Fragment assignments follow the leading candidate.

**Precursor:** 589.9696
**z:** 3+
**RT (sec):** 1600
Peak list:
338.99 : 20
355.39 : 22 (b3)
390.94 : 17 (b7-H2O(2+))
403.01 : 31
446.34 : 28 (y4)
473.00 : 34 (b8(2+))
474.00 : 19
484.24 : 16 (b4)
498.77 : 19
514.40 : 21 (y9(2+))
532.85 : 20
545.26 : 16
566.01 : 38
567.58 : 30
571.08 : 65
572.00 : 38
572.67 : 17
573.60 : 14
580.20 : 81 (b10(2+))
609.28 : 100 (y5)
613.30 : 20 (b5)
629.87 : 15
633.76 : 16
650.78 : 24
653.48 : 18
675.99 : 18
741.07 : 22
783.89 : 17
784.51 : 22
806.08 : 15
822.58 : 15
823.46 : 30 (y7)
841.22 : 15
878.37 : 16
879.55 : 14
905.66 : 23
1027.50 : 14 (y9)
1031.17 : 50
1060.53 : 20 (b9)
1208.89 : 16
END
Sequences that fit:
  KILEEQGM(+15.99)DVYSLAR, very high
Mods: oxidation on M8; Backbone bonds with an ion: 8 of 14; Species: Trichococcus patagoniensis

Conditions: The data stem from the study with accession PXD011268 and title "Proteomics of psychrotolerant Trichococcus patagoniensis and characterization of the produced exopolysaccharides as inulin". Sampled organism(s): Trichococcus patagoniensis. The digest was prepared with trypsin. Instrument and fragmentation method: LTQ Orbitrap, CID. Fragment tolerance: 0.5 m/z.